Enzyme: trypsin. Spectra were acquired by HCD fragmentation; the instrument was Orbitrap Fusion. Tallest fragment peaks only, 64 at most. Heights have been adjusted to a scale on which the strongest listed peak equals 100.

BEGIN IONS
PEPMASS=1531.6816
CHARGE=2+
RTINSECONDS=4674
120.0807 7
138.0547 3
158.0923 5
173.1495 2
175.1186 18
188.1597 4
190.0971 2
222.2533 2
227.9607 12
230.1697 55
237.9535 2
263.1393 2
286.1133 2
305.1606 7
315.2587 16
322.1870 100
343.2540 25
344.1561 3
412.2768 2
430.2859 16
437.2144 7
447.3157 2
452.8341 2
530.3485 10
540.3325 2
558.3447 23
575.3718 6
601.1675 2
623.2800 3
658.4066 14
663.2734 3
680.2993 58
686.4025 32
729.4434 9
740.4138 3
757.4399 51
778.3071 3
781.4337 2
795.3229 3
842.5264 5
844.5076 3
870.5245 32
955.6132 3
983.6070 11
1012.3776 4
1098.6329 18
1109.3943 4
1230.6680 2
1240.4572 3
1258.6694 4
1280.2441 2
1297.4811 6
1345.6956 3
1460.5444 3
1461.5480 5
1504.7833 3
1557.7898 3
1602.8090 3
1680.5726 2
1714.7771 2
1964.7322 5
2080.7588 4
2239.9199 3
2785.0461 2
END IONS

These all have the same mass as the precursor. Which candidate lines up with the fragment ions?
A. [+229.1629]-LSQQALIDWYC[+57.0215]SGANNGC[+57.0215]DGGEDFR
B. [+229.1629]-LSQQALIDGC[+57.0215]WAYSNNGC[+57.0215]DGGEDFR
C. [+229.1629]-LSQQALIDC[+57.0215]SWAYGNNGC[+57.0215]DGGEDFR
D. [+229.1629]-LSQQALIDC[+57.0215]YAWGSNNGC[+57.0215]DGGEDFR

C, that is, [+229.1629]-LSQQALIDC[+57.0215]SWAYGNNGC[+57.0215]DGGEDFR. The b and y ion matches total 17 for A, 17 for B, 22 for C and 18 for D.

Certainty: near certain, 99%
Assigned peaks: 120.08 [imm. F], 158.09 [y1-NH3], 175.12 [y1], 230.17 [cleaved tag], 286.11 [GNN internal], 305.16 [y2-NH3], 315.26 [a1], 322.19 [y2], 343.25 [b1], 344.16 [SQQ internal], 412.28 [b2-H2O], 430.29 [b2], 437.21 [y3], 530.35 [a3], 540.33 [b3-H2O], 558.34 [b3], 623.28 [y5], 658.41 [a4], 663.27 [y6-NH3], 680.30 [y6], 686.40 [b4], 729.44 [a5], 740.41 [b5-NH3], 757.44 [b5], 795.32 [y7], 842.53 [a6], 870.52 [b6], 955.61 [a7], 983.61 [b7], 1012.38 [y9], 1098.63 [b8], 1109.39 [y10-NH3], 1230.67 [a9], 1240.46 [y11], 1258.67 [b9], 1297.48 [y12], 1345.70 [b10], 1460.54 [y13], 1461.55 [y13 13C], 1602.81 [b12], 1964.73 [y17]